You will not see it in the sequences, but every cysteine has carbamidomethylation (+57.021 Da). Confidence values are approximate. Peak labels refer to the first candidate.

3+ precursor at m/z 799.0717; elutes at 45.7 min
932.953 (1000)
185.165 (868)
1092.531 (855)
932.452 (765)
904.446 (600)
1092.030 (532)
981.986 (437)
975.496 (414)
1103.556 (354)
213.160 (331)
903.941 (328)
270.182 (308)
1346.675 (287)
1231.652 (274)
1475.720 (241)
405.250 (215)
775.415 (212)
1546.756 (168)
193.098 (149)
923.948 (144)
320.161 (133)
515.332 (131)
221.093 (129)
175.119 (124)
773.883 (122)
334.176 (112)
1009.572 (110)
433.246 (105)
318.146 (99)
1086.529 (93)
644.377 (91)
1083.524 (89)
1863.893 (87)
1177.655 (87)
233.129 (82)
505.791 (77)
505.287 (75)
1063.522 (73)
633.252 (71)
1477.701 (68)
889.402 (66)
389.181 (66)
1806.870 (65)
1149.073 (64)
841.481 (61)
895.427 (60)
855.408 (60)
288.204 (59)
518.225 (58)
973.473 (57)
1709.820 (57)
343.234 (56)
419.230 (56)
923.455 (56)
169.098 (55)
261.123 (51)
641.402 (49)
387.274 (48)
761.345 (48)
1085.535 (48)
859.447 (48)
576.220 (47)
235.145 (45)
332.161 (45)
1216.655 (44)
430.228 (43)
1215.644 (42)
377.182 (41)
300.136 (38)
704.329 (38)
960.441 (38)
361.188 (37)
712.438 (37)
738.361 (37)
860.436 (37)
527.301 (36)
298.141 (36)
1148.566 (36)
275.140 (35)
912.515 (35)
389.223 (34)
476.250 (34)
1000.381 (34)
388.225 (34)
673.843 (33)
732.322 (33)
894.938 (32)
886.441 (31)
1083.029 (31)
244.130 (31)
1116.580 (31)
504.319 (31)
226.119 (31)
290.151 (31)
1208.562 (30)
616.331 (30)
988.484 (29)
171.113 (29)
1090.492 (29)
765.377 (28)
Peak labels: internal IG at 171.113; y1 at 175.119; a2 at 185.165; internal GY-CO at 193.098; b2 at 213.160; internal GY at 221.093; internal PY-CO at 233.129; internal DK at 244.130; internal PY at 261.123; b3 at 270.182; y2 at 288.204; internal GPY at 318.146; internal GYV at 320.161; internal PYA at 332.161; internal IGY at 334.176; internal GYVG at 377.182; y3 at 387.274; internal GPYA at 389.181; a4 at 405.250; b4 at 433.246; y4 at 515.332; y10++ at 616.331; y5 at 644.377; y11++ at 673.843; internal PYAEDK at 704.329; y12++ at 738.361; y13++ at 773.883; y6 at 775.415; y14++ at 855.408; y7-H2O at 886.441; y15-H2O++ at 894.938; y15-NH3++ at 895.427; y15++ at 903.941; y15++ iso1 at 904.446; y16-H2O++ at 923.455; y16++ at 932.452; y16++ iso1 at 932.953; y17-NH3++ at 973.473; y8 at 975.496; y17++ at 981.986; y18++ at 1063.522; y19-H2O++ at 1083.029; y19-NH3++ at 1083.524; y9-H2O at 1085.535; y9-NH3 at 1086.529; y19++ at 1092.030; y19++ iso1 at 1092.531; y9 at 1103.556; y20++ at 1148.566; y20++ iso1 at 1149.073; y10 at 1231.652; y11 at 1346.675; y12 at 1475.720; y13 at 1546.756; y14 at 1709.820; y15 at 1806.870; y16 at 1863.893
Rank 1: VIGYVGPYAEDKQAEMEQVLR [firm, 99%]
Calculated monoisotopic mass: 2394.1889 Da; Mass error: +1.8 ppm; Explained intensity: 84%; Cleavages seen: 19 of 20; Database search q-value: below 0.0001; Protein match: Phosphoglycolate phosphatase (FUG_LOCUS89395, A0A4U9EVJ6); Location: 199-219; Protein's organism: Gibberella zeae; Measured neutral mass: 2394.193 Da

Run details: The sample derives from Fusarium graminearum. Recorded for this sample: extract: stress granule-enriched fraction. Digest: trypsin. MS instrument: Q Exactive.